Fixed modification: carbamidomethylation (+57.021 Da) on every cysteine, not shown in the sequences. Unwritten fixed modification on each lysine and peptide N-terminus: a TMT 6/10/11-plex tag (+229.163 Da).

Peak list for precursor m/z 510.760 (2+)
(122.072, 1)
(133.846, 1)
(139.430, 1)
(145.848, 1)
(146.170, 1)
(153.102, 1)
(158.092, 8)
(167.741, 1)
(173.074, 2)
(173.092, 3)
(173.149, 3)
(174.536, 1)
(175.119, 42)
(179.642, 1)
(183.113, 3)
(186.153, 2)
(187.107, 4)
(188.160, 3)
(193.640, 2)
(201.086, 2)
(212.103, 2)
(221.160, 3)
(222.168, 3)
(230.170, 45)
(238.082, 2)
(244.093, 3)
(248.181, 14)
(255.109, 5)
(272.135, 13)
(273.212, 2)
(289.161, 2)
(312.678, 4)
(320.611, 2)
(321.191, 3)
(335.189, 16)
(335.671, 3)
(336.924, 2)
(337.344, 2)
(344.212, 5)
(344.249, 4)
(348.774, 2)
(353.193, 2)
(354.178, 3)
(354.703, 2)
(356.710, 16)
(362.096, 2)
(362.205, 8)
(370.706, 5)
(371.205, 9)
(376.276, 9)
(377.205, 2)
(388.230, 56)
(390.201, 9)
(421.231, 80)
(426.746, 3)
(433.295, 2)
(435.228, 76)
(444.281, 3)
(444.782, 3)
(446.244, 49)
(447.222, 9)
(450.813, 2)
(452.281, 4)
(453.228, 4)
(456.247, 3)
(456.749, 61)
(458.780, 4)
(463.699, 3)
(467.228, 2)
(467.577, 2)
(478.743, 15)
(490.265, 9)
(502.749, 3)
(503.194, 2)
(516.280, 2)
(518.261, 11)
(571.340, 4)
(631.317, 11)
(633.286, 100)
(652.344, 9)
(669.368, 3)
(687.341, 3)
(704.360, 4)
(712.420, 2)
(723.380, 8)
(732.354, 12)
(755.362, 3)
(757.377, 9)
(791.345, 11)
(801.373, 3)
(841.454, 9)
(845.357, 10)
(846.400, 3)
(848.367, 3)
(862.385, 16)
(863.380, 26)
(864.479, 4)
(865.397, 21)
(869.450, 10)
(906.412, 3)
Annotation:
y1-NH3: 158.09
y1: 175.12
intact tag: 230.17
int. GAD: 244.09
y2-NH3: 272.14
y2: 289.16
a1: 362.21
y3-NH3: 371.21
y3: 388.23
b1: 390.20
b2: 447.22
a3: 490.27
b3: 518.26
y6: 631.32
b4: 633.29
a5: 704.36
b5: 732.35
b6: 846.40
Matches:
- CGADVNR: 0.99
Mods: only the fixed ones; Molecular formula: C37[13C]4H70N13[15N]O14S; Calculated monoisotopic mass: 1019.5021 Da; Intensity explained: 36%; Bond coverage: 6 of 6; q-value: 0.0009; Organism: Homo sapiens; Observed mass: 1019.505 Da; Residues the ladder does not order: none

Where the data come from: The sample under study is from Homo sapiens. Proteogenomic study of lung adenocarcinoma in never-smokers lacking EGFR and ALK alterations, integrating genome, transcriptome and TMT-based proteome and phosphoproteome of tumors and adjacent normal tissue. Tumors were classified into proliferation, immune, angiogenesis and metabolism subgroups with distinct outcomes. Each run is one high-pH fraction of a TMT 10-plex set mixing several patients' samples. Protein cleavage by trypsin. Instrument: Q Exactive (fragmentation by HCD).